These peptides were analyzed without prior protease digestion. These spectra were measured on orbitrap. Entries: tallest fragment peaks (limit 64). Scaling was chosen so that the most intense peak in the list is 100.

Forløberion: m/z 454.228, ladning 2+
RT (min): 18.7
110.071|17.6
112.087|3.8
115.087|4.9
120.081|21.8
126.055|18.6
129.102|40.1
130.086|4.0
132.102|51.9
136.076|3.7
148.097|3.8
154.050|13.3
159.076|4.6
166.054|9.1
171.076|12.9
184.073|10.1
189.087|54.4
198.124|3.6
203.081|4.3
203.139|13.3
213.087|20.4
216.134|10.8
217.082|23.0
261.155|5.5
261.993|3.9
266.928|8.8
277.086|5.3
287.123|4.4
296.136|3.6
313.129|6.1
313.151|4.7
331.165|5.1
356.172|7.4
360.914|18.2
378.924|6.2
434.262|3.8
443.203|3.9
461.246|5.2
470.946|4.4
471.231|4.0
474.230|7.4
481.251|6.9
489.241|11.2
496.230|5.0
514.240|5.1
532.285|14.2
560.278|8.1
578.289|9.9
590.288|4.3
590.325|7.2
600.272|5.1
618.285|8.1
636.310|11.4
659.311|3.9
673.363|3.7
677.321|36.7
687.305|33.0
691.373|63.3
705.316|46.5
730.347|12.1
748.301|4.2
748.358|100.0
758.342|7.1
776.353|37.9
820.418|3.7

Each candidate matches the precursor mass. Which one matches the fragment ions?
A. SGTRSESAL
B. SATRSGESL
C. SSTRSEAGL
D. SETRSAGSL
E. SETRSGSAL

Best fit: E
The number of matched b and y ions is 7 for A, 5 for B, 3 for C, 7 for D and 10 for E.

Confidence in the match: 0.99
Interpreted peaks: y1 (132.102) | y2 (203.139) | y6 (590.325) | y7 (691.373) | y8 (820.418) | b2 (217.082) | b4 (474.230) | b6 (618.285) | b7 (705.316) | b8 (776.353) | y7-18 (673.363) | b6-18 (600.272) | b7-18 (687.305) | b8-18 (758.342) | a2 (189.087) | a6 (590.288) | a7 (677.321) | a8 (748.358) | internal SA (159.076) | immonium R-17 (112.087)